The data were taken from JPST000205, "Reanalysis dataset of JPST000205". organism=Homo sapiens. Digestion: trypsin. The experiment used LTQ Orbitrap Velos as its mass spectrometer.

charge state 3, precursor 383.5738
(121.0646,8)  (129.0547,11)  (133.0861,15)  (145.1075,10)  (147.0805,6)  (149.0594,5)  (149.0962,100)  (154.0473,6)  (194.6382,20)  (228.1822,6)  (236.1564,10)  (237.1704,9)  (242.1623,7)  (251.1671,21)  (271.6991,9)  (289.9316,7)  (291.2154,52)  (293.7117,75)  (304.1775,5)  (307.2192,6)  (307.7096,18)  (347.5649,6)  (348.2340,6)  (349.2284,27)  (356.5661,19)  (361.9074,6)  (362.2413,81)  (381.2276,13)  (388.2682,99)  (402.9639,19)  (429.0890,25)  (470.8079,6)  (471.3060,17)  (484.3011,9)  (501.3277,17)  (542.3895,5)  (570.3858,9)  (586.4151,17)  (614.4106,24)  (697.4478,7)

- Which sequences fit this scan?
  [iTRAQ4plex]-RVTIM[Oxidation]PK[iTRAQ4plex] (0.95)

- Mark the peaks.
  y1 291.2154
y2 388.2682
y2(2+) 194.6382
b3 501.3277
b3(2+) 251.1671
b4 614.4106
b4(2+) 307.7096
b5(2+) 381.2276
y3-64 471.3060
b3-17 484.3011
b3-18(2+) 242.1623
b5-64 697.4478
a4 586.4151
parent-64(3+) 362.2413

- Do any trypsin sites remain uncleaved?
  1 missed: after R1.